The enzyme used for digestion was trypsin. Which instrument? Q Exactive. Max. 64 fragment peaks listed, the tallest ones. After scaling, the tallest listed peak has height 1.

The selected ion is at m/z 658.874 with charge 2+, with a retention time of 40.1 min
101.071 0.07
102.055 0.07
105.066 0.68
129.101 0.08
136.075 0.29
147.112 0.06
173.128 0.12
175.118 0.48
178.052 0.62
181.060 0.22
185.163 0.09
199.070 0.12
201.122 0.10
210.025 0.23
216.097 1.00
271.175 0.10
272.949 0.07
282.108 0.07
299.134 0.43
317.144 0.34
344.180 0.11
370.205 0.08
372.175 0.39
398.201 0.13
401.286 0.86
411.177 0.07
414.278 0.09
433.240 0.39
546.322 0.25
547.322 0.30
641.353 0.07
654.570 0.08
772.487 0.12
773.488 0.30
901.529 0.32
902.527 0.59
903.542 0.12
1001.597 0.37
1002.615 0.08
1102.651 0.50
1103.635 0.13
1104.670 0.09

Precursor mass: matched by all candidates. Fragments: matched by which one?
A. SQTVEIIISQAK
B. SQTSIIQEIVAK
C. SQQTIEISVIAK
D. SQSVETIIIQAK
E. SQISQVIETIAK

A fits best. Count of matched b and y ions: 7 for A, 3 for B, 2 for C, 2 for D and 4 for E.

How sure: very strong
Peaks accounted for: {"101.071": "immonium Q", "102.055": "immonium E", "129.101": "y1-H2O", "147.112": "y1", "199.070": "b2-NH3", "201.122": "y2-NH3", "216.097": "b2", "299.134": "b3-H2O", "317.144": "b3", "398.201": "b4-H2O", "433.240": "y4", "546.322": "y5", "772.487": "y7", "901.529": "y8"}